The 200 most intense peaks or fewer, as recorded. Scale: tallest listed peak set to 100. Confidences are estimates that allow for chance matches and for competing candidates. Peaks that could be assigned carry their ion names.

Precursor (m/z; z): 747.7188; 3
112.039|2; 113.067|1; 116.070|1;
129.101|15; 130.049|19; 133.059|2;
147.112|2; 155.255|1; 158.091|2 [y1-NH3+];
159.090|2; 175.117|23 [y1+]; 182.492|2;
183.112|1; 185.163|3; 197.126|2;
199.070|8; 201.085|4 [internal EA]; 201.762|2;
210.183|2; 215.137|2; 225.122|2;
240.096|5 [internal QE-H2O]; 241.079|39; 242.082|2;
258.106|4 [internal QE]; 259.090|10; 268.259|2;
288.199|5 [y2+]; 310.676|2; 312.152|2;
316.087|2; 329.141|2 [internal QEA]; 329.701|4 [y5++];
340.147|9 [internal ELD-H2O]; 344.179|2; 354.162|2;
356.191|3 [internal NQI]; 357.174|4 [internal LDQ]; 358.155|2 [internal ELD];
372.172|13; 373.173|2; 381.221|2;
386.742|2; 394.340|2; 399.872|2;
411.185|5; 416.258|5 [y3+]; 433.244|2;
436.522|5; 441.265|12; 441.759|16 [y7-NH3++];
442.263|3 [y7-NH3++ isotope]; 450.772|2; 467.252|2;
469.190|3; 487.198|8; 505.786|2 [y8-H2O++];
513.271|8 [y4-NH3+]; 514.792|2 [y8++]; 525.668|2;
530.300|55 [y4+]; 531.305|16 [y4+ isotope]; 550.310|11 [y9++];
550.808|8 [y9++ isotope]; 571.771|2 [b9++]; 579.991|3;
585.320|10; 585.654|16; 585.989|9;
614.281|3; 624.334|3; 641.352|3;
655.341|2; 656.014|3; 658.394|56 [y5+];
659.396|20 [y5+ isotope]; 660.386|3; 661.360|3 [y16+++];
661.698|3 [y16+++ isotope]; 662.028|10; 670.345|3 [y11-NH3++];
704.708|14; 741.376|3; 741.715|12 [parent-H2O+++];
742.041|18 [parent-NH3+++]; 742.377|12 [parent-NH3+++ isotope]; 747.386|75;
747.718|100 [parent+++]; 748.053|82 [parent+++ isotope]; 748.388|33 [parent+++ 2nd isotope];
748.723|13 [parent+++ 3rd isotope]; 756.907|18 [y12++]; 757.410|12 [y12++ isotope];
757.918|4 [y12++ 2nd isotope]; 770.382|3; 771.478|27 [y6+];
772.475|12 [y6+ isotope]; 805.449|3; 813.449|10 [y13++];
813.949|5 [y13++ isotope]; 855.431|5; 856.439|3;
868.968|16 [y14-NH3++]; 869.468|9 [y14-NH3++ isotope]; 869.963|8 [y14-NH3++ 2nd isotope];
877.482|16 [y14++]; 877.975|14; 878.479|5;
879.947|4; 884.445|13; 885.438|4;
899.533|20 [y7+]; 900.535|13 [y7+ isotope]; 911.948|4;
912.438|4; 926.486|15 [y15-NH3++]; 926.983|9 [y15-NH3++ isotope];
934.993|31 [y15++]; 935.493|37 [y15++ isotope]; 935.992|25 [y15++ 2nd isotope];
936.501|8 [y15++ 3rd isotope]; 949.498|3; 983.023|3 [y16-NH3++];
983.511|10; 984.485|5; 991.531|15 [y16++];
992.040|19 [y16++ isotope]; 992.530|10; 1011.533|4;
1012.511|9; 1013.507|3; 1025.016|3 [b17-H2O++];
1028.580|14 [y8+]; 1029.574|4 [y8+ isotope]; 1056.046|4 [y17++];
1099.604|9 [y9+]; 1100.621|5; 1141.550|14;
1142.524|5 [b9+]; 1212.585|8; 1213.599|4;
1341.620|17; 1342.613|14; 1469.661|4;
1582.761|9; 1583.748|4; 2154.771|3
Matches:
#1 [+43.0058]-SELDQLRQEAEQLKNQIR, 99%
Modifications: carbamylation on the N-terminus
Formula: C92H157N31O34
Calculated mass: 2240.1509 Da
Intensity explained: 63%
Bonds covered: 15 of 17
Stretches of unproven order: R7-E9

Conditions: Sample organism: Homo sapiens. Digested with trypsin. Fragmentation method: HCD.